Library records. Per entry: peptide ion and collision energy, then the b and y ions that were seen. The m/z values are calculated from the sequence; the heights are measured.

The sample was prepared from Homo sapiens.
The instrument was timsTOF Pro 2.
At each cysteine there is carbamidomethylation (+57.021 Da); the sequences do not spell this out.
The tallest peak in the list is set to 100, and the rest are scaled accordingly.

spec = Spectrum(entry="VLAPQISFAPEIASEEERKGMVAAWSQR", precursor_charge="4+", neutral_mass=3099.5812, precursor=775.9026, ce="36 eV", mz=np.array([284.197,509.308,576.289,774.391,838.912,856.493,917.947,927.530,974.489,1087.537,1196.589]), intensity=np.array([19,61,47,73,39,70,100,43,87,61,58]), annotation=["b3","b5","y4","y13²⁺","y14²⁺","b8","y16²⁺","b9","y17²⁺","y19²⁺","y21²⁺"])

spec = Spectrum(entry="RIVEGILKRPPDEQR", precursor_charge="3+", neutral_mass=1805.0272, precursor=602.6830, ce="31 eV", mz=np.array([303.178,432.220,547.247,719.394,741.353,752.436,768.928,816.465,825.470,1138.633]), intensity=np.array([93,27,87,99,37,72,61,78,100,33]), annotation=["y2","y3","y4","y12²⁺","y6","b13²⁺","y13²⁺","b14²⁺","y14²⁺","y9"])

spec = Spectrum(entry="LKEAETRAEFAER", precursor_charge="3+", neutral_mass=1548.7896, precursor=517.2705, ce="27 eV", mz=np.array([242.186,371.229,442.266,490.251,554.773,571.309,590.291,651.310,654.813,688.346,718.860,722.347]), intensity=np.array([7,12,16,8,12,12,28,7,100,10,25,12]), annotation=["b2","b3","b4","y8²⁺","y9²⁺","b5","y10²⁺","y5","y11²⁺","b12²⁺","y12²⁺","y6"])

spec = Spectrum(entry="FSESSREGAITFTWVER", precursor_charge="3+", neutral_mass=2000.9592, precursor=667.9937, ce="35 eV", mz=np.array([235.108,304.162,364.150,403.230,419.216,440.693,476.212,532.754,583.278,589.309,590.311,656.812,690.357,694.315,732.883,776.399,819.915,823.358,837.425,880.380,884.437,914.431,927.953,938.473,951.417,1051.557,1064.501,1122.594,1165.548,1179.616,1599.744]), intensity=np.array([21,15,19,25,34,13,19,25,19,100,12,24,43,12,27,18,66,21,39,21,46,18,50,33,27,8,3,5,15,14,12]), annotation=["b2","y2","b3","y3","y6²⁺","b8²⁺","b9²⁺","b10²⁺","b11²⁺","y4","y10²⁺","b12²⁺","y5","b6","y12²⁺","y13²⁺","y14²⁺","b7","y6","b8","y15²⁺","b16²⁺","y16²⁺","y7","b9","y8","b10","y9","b11","y10","b14"])